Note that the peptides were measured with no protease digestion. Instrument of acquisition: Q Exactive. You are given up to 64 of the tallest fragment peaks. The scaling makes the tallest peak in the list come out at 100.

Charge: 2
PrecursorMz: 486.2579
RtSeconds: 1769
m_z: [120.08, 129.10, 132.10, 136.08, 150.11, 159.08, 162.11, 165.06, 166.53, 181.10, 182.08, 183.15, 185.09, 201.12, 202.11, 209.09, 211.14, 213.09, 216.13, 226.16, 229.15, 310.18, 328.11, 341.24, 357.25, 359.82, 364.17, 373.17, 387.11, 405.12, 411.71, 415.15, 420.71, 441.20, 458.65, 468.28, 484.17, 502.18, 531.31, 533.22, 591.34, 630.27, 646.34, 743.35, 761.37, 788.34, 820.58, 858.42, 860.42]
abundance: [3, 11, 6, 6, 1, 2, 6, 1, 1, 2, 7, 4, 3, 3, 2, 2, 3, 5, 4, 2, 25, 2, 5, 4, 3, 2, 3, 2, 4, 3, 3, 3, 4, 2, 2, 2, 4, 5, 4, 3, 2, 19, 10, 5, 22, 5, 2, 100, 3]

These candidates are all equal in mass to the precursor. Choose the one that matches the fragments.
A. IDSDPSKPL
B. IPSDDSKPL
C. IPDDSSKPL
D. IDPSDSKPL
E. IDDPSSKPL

Best fit: C
The counts of b and y ions that match are 6 for A, 8 for B, 11 for C, 7 for D and 8 for E.

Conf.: 0.99
Fragment matches: y(8) 858.42; y(2) 229.15; y(7) 761.37; int(PDDSSK) 630.27; y(6) 646.34; y(1) 132.10; int(PDD) 328.11; b(7) 743.35; int(PD) 213.09; int(PDDSS) 502.18; y(5) 531.31; int(SK) 216.13; a(2) 183.15; b(8)²⁺ 420.71; int(PDDS) 415.15; int(PD-CO) 185.09; b(2) 211.14; b(8)-H2O²⁺ 411.71; int(DDSS) 405.12; y(3) 357.25; b(4) 441.20; int(KP) 226.16